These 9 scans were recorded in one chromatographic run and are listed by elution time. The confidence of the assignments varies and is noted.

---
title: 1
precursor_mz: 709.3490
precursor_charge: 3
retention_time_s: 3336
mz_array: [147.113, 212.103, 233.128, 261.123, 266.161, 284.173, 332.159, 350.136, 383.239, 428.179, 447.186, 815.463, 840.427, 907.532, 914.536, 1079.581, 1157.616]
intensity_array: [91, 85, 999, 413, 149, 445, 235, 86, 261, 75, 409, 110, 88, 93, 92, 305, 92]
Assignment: PYADPNTC[+57.0215]KGDSGGPLIVHK (probable, 90%)
Bonds covered: 8 of 19 | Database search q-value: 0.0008
Fragment annotation:
147.113: y1
212.103: int(PN)
233.128: a2
261.123: b2
266.161: y2-18
284.173: y2
332.159: b3
350.136: int(YAD)
383.239: y3
428.179: int(DPNT)
447.186: b4
840.427: y16(2+)
907.532: y9
1079.581: y11

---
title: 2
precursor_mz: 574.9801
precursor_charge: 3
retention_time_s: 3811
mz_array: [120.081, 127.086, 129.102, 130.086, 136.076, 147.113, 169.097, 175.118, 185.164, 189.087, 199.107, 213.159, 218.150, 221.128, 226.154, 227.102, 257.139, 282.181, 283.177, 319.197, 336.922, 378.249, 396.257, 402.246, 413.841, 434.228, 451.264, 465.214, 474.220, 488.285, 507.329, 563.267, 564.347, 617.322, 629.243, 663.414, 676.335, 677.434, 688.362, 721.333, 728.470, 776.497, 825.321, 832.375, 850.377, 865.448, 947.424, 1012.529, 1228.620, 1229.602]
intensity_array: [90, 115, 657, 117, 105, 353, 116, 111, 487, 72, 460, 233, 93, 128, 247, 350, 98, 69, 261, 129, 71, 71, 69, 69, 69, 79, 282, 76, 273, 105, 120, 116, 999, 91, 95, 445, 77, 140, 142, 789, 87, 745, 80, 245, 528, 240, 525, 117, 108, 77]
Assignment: VLGPKPALPEGTEDTAK (secure, 99%)
Bonds covered: 11 of 16 | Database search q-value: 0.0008
Fragment annotation:
129.102: y1-18
130.086: y1-17
147.113: y1
169.097: int(PA)
185.164: a2
199.107: int(PE-28)
213.159: b2
218.150: y2
226.154: int(PK)
227.102: int(PE)
282.181: int(PAL)
283.177: int(GPK)
319.197: y3
396.257: int(LGPK)
434.228: y4
465.214: y9-18(2+)
474.220: y9(2+)
507.329: int(PKPAL)
563.267: y5
629.243: int(PEGTED)
663.414: b7
721.333: y7
776.497: b8
832.375: y8-18
850.377: y8
947.424: y9
1228.620: y12

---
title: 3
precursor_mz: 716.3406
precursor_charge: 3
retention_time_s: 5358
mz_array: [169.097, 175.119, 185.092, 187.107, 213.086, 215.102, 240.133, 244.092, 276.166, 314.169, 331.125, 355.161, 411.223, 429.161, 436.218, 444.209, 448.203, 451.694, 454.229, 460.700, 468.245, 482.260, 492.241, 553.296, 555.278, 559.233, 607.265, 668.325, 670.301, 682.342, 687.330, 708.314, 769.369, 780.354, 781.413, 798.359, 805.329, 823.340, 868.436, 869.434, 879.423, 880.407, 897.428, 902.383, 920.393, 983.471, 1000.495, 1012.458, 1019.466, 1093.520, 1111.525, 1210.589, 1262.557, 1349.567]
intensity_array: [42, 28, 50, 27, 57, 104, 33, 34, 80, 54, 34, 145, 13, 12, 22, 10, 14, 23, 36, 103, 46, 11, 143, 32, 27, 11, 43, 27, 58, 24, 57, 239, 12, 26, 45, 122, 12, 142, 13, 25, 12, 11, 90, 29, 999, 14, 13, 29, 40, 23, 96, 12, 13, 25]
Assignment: IISETPKEAPDAADSESNGSK via the M+1 peak (outside chance, 25%) / AGIPEVVAMDC[+57.0215]EM[+15.9949]VGLGPQR via the M+2 peak (outside chance, 15%) / AGIPEVVAMDC[+57.0215]EM[+15.9949]VGLGPQ[+0.9840]R via the M+1 peak (outside chance, 10%)
Fragment annotation, taking the likeliest candidate:
492.241: y5
708.314: y7
805.329: y8-18
823.340: y8

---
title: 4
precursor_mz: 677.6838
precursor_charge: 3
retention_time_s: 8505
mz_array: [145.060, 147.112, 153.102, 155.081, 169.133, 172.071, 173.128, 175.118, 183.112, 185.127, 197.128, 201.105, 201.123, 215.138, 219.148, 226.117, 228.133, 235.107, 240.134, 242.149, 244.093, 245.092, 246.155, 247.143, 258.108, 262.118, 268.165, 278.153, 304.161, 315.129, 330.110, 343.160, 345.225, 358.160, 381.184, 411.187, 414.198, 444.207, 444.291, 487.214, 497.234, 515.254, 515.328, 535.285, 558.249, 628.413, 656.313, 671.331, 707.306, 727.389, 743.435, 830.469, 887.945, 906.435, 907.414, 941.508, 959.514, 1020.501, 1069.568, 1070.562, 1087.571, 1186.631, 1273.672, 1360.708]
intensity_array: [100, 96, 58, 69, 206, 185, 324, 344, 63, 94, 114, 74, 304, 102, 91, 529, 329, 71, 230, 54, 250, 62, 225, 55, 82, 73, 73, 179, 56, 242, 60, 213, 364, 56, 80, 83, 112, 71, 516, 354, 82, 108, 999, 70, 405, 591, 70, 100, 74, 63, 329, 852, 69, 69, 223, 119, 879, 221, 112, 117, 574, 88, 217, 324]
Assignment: [+43.0058]-TVQDALSSVQESDIAVVAR (favoured, 70%)
Fragment annotation:
145.060: b1
173.128: int(LS-28)
175.118: y1
183.112: int(LS-18)
185.127: int(AL)
201.123: int(LS)
226.117: b2-18
228.133: int(VQ)
244.093: int(QD)
246.155: y2
258.108: int(QE)
315.129: int(QDA)
343.160: int(VQD)
345.225: y3
414.198: int(VQDA)
444.207: int(SVQE)
444.291: y4
487.214: b4
515.328: y5
535.285: y10-18(2+)
558.249: b5
628.413: y6
671.331: b6
743.435: y7
830.469: y8
941.508: y9-18
959.514: y9
1069.568: y10-18
1070.562: y10-18+i
1087.571: y10
1186.631: y11
1273.672: y12
1360.708: y13

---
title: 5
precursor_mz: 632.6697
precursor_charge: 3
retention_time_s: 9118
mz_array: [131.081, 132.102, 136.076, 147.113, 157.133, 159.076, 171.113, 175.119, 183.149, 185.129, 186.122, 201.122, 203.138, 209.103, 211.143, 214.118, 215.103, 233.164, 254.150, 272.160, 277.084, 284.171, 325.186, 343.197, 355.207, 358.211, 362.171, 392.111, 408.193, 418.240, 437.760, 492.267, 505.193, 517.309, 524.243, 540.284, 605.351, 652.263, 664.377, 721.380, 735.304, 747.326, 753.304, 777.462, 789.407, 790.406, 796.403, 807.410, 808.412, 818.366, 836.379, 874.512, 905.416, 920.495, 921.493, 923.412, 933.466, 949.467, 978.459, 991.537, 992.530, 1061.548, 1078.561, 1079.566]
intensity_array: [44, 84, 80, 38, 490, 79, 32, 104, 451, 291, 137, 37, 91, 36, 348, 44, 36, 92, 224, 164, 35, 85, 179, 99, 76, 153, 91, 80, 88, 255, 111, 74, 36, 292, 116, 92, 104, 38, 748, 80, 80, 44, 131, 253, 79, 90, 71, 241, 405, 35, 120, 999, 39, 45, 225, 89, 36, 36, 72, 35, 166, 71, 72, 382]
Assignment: FIM[+15.9949]EDTIGVPLFVGSVR (secure, 99%)
Bonds covered: 10 of 16 | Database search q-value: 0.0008
Fragment annotation:
175.119: y1
233.164: a2
254.150: int(GVP)
272.160: int(TIG)
343.197: int(VGSV)
358.211: int(PLF)
392.111: int(M[+15.9949]ED)
408.193: b3
418.240: y4
437.760: y8(2+)
505.193: int(IM[+15.9949]ED)
517.309: y5
652.263: b5
664.377: y6
735.304: b6-18
753.304: b6
777.462: y7
874.512: y8
923.412: b8

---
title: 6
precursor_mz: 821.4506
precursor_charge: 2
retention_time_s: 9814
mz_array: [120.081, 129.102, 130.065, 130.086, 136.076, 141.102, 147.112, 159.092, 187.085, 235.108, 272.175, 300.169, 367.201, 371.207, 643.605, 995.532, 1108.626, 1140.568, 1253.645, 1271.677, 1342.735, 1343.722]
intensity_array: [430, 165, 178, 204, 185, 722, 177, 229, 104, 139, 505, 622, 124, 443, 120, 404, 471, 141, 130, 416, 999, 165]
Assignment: LWAYLTIEQLLEK with a sodium ion in place of a proton (+21.982 Da); the site is not settled (probable, 90%)
Fragment annotation:
129.102: y1-18
130.086: y1-17
136.076: imm Y
147.112: y1
159.092: imm W
235.108: int(AY)
272.175: a2
300.169: b2
371.207: b3
995.532: y8
1108.626: y9
1140.568: b9
1253.645: b10
1271.677: y10
1342.735: y11

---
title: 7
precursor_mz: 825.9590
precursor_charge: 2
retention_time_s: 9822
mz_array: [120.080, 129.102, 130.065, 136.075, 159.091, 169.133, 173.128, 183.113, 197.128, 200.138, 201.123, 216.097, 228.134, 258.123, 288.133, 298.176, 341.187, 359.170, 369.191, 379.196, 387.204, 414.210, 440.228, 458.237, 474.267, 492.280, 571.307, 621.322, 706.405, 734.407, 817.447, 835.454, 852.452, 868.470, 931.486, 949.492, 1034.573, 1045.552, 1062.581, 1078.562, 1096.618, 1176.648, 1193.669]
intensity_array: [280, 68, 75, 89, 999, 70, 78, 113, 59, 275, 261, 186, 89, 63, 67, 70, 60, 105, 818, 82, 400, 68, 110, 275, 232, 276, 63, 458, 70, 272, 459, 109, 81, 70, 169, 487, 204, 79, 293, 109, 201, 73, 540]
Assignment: VTWAPPPSIELTNLL (probable, 90%)
Bonds covered: 5 of 14 | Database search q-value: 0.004
Fragment annotation:
159.091: imm W
173.128: a2
183.113: b2-18
200.138: int(NL-28)
201.123: b2
216.097: int(TN)
228.134: int(NL)
258.123: int(WA)
288.133: int(TW)
298.176: int(PSI)
359.170: int(TWA)
369.191: b3-18
379.196: int(PPPS)
387.204: b3
440.228: b4-18
458.237: b4
492.280: int(PPPSI)
621.322: int(PPPSIE)
817.447: prec-17(2+)
931.486: b9-18
1078.562: b10
1096.618: y10
1176.648: y11-17
1193.669: y11

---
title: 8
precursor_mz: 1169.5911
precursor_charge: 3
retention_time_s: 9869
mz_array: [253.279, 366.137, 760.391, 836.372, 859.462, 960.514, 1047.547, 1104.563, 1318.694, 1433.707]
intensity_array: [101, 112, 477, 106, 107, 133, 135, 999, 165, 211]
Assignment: FESSSLGQQLNLNLLENWDTLGSTVSQLQER (probable, 90%)
Bonds covered: 8 of 30 | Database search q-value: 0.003
Fragment annotation:
760.391: y6
836.372: b8
859.462: y7
960.514: y8
1047.547: y9
1104.563: y10
1318.694: y12
1433.707: y13

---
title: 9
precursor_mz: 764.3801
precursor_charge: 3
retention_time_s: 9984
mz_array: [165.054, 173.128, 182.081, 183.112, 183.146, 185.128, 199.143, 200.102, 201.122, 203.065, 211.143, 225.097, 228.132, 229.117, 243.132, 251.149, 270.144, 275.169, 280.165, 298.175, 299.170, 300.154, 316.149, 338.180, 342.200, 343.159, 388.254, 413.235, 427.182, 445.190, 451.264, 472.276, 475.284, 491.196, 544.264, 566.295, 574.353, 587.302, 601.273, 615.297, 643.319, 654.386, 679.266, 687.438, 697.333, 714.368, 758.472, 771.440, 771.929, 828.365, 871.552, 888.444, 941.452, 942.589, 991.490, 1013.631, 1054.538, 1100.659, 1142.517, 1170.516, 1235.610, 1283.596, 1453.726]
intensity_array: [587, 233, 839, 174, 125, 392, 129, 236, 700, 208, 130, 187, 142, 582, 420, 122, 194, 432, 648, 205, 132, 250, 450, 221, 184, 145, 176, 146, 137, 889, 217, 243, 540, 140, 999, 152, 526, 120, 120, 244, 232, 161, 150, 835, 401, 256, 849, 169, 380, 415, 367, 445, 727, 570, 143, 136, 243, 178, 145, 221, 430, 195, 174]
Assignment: SDIEVVAINDPFMDISHLIY (probable, 90%)
Bonds covered: 9 of 19 | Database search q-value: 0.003
Fragment annotation:
182.081: y1
203.065: b2
299.170: int(AIN)
316.149: b3
338.180: int(ISH)
342.200: int(IEV)
343.159: int(IND)
427.182: b4-18
445.190: b4
451.264: int(ISHL)
491.196: int(DPFM)
544.264: b5
643.319: b6
714.368: b7
991.490: y8
1235.610: y10
1283.596: b12-17

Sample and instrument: Proteins were proteolysed with trypsin. These spectra were measured on Q Exactive Plus.